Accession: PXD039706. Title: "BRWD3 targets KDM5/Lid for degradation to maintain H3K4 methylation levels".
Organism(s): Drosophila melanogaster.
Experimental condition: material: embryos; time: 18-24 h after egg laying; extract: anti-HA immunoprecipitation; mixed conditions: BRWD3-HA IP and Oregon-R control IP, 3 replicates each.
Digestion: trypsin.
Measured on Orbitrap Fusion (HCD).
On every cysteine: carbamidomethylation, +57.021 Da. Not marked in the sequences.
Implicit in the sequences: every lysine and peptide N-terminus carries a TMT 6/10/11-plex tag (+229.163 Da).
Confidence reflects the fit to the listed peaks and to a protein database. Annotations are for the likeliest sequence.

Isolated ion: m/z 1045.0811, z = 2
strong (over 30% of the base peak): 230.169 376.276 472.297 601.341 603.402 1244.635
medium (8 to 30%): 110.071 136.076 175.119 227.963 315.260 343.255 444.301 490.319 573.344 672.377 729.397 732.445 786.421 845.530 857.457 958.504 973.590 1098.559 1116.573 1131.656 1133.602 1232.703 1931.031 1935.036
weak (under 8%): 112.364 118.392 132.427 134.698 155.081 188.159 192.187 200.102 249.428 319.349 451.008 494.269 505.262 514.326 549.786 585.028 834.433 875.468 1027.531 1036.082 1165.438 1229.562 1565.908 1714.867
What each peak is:
376.28	y1+ +K
490.32	y2+ +N
603.40	y3+ +L
732.45	y4+ +E
845.53	y5+ +I
973.59	y6+ +Q
1131.66	y8+ +SA
1232.70	y9+ +T
343.26	b1+ +L
472.30	b2+ +E
601.34	b3+ +E
672.38	b4+ +A
729.40	b5+ +G
786.42	b6+ +G
857.46	b7+ +A
958.50	b8+ +T
1116.57	b10+ +SA
1244.64	b11+ +Q
1027.53	b9-H2O+
1098.56	b10-H2O+
315.26	a1+
444.30	a2+
573.34	a3+
1036.08	parent-H2O++
200.10	internal AQ
230.17	intact tag
First choice: LEEAGGATSAQIELNK
Posterior probability: 99%
Modifications: only the fixed ones
Precursor error: +0.4 ppm
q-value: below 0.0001
Precursor neutral mass: 2088.148 Da
Residues whose order the peaks leave open: S9-A10